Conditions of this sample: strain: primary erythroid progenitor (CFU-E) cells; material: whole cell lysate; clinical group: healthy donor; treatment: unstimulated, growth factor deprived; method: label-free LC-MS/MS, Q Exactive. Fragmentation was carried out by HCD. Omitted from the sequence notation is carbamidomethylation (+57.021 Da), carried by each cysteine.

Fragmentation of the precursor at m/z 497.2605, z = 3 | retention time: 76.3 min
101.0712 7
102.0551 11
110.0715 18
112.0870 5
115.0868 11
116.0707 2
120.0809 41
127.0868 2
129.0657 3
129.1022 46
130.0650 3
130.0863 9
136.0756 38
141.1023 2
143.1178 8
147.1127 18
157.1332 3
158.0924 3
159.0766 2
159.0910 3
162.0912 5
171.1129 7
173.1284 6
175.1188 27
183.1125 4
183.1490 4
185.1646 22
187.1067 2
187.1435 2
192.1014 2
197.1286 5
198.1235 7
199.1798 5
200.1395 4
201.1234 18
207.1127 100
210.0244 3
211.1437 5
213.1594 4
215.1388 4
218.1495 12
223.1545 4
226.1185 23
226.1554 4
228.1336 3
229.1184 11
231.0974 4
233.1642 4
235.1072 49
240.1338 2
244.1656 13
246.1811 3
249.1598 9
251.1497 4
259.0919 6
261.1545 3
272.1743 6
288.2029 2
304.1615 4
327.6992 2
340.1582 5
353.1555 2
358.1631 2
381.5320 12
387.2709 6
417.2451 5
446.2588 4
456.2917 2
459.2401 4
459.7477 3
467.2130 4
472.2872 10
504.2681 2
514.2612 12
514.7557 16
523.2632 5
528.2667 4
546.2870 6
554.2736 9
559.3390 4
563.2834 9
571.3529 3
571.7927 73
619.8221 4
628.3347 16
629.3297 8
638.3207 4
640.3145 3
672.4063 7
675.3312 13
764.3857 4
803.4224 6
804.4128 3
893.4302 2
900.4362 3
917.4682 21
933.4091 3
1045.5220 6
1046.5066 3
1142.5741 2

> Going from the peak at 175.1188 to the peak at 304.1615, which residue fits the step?
A gap of 129.0427 fits glutamate (E), residue mass 129.0426.

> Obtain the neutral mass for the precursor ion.
1488.760 Da; that is (m/z − 1.00728) times 3.

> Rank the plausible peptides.
#1 SFLPQNKEEIER | 99%

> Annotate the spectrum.
175.1188: y1; 304.1615: y2; 417.2451: y3; 546.2870: y4; 675.3312: y5; 803.4224: y6; 917.4682: y7; 459.2401: y7++; 1045.5220: y8; 523.2632: y8++; 1142.5741: y9; 571.7927: y9++; 381.5320: y9+++; 628.3347: y10++; 235.1072: b2; 158.0924: y1-NH3; 900.4362: y7-NH3; 514.2612: y8-H2O++; 514.7557: y8-NH3++; 563.2834: y9-NH3++; 619.8221: y10-NH3++; 207.1127: a2; 183.1490: int. LP-CO; 198.1235: int. PQ-CO; 211.1437: int. LP; 226.1185: int. PQ; 231.0974: int. EE-CO; 259.0919: int. EE; 340.1582: int. PQN; 101.0712: Imm-Q; 102.0551: Imm-E; 112.0870: Imm-R-NH3; 120.0809: Imm-F